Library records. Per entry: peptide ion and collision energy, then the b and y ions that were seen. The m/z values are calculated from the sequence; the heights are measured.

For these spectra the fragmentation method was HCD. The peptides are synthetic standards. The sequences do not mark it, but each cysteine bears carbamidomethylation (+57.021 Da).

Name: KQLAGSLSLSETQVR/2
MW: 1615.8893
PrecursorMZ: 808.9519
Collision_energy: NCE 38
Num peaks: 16
175.1190 652 y1
257.1608 250 b2
370.2449 166 b3
441.2820 83 b4
503.2936 375 y4
632.3362 97 y5
719.3682 250 y6
832.4523 194 y7
919.4843 513 y8
1032.5684 250 y9
1119.6005 263 y10
1176.6219 929 y11
1247.6591 999 y12
1343.7166 83 b13
1360.7430 901 y13
1488.8016 222 y14

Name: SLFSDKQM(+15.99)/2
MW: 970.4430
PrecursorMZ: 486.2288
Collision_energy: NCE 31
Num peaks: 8
166.0532 80 y1
201.1234 589 b2
294.1118 240 y2
386.1707 50 y6²⁺
422.2068 200 y3
537.2337 360 y4
624.2657 909 y5
771.3342 999 y6

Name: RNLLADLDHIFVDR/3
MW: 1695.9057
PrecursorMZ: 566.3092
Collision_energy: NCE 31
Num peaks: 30
175.1190 370 y1
271.1513 10 b2
290.1459 40 y2
342.1954 10 b6²⁺
384.2354 60 b3
389.2143 120 y3
393.7165 440 y6²⁺
451.2299 100 y7²⁺
497.3195 70 b4
507.7720 280 y8²⁺
524.7803 759 b9²⁺
536.2827 999 y4
565.2855 30 y9²⁺
568.3566 90 b5
581.3224 240 b10²⁺
600.8040 20 y10²⁺
649.3668 539 y5
654.8566 80 b11²⁺
657.3461 20 y11²⁺
683.3835 490 b6
704.3908 20 b12²⁺
713.8881 30 y12²⁺
761.9042 110 b13²⁺
770.9095 20 y13²⁺
786.4257 120 y6
796.4676 70 b7
901.4526 70 y7
911.4945 569 b8
1048.5535 50 b9
1129.5636 20 y9

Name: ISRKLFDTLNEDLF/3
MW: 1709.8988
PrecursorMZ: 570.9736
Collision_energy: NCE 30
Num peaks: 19
166.0863 689 y1
201.1234 60 b2
279.1703 70 y2
357.2245 20 b3
430.7531 20 b7²⁺
481.2769 70 b8²⁺
485.3195 20 b4
537.8190 90 b9²⁺
594.8404 150 b10²⁺
598.4035 40 b5
659.3617 150 b11²⁺
716.8752 999 b12²⁺
745.4719 30 b6
755.8986 20 y12²⁺
773.4172 70 b13²⁺
860.4988 60 b7
961.5466 30 b8
1074.6306 60 b9
1432.7430 30 b12

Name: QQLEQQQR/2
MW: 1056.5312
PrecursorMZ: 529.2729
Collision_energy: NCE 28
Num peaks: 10
175.1190 290 y1
257.1244 260 b2
303.1775 280 y2
401.2143 250 y6²⁺
431.2361 500 y3
499.2511 80 b4
559.2947 869 y4
688.3373 999 y5
801.4213 859 y6
929.4799 90 y7

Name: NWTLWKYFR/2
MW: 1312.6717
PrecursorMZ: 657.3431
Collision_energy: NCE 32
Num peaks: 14
175.1190 230 y1
301.1295 649 b2
322.1874 130 y2
400.2161 80 y5²⁺
402.1772 200 b3
456.7581 50 y6²⁺
485.2507 290 y3
507.2820 230 y7²⁺
515.2612 20 b4
600.3217 150 y8²⁺
613.3456 440 y4
799.4250 849 y5
912.5090 559 y6
1013.5567 999 y7

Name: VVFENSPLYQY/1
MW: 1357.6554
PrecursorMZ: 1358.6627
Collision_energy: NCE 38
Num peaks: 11
182.0812 100 y1
199.1441 999 b2
310.1397 340 y2
346.2125 480 b3
473.2031 160 y3
475.2551 220 b4
589.2980 100 b5
676.3301 140 b6
683.3399 210 y5
770.3719 60 y6
773.3828 30 b7

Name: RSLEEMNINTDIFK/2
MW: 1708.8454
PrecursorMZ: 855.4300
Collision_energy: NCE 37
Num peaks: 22
147.1128 290 y1
244.1404 10 b2
294.1812 509 y2
357.2245 20 b3
407.2653 110 y3
430.7002 50 b7²⁺
486.2671 110 b4
487.2422 40 b8²⁺
522.2922 50 y4
594.7875 40 b10²⁺
615.3097 220 b5
623.3399 50 y5
652.3010 10 b11²⁺
737.3828 50 y6
746.3502 170 b6
860.3931 470 b7
973.4772 280 b8
1087.5200 120 b9
1188.5677 20 b10
1303.5947 999 b11
1416.6787 80 b12
1553.7516 10 y13